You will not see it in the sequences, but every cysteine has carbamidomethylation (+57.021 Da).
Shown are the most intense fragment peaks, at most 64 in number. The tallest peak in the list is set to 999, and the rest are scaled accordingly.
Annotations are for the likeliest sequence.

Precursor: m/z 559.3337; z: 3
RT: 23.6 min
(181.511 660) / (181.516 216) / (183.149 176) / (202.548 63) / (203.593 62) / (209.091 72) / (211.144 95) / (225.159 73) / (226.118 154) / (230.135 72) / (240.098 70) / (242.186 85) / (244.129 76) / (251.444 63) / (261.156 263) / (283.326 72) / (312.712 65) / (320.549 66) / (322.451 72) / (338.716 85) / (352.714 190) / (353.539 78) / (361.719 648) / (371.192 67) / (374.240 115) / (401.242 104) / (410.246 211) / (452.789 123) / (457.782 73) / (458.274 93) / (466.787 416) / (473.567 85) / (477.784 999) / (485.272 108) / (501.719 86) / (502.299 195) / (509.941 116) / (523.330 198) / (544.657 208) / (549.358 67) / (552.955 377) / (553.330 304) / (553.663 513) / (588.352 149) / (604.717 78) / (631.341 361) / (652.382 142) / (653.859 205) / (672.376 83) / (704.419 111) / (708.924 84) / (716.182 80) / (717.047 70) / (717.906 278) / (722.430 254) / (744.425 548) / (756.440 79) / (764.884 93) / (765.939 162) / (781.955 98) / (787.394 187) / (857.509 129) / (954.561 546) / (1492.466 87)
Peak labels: 477.784 y8²⁺ | 361.719 b6²⁺ | 744.425 y6 | 954.561 y8 | 553.663 prec-NH3³⁺ | 466.787 b8²⁺ | 631.341 y5 | 553.330 prec-H2O³⁺ | 717.906 y12²⁺ | 261.156 y2 | 722.430 b6 | 410.246 b7²⁺ | 653.859 y11²⁺ | 523.330 b9²⁺ | 502.299 y4 | 352.714 b6-H2O²⁺ | 183.149 internal-PL-CO | 857.509 y7 | 374.240 y3 | 704.419 b6-H2O | 485.272 y4-NH3 | 401.242 b7-H2O²⁺ | 781.955 y13²⁺ | 211.144 internal-PL | 458.274 b8-NH3²⁺ | 242.186 b2 | 756.440 b13-H2O²⁺ | 244.129 y2-NH3 | 457.782 b8-H2O²⁺ | 225.159 b2-NH3 | 371.192 internal-LEQ
First choice: LKKHNTPLLEQLNK
Reliability: 0.99
Modifications: none; Formula: C75H130N22O21; Calculated mass: 1674.9781 Da; Mass error: +0.7 ppm; Share of listed intensity explained: 65%; Bonds covered: 10 of 13; From protein: Eukaryotic translation initiation factor 3 subunit C (CHLRE_04g217550v5, A0A2K3DTD5); Position in protein: 177-190; Stretches of unproven order: H4-T6, N13-K14

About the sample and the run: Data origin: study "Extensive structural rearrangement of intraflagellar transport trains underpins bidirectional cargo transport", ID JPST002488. Biological source: Chlamydomonas reinhardtii. Experimental condition: strain: CC-4422 (dhc1b-3, mt+); genotype: dhc1b-3 temperature-sensitive dynein-2 heavy chain mutant; material: cilia; treatment: 34 °C for 10 hours, in situ DSSO cross-linking; medium: Tris-acetate-phosphate (TAP); extract: DSSO cross-linked peptides, size exclusion chromatography fraction; fraction: SEC B12. Proteins were cut into peptides with trypsin. The instrument used was Orbitrap Eclipse.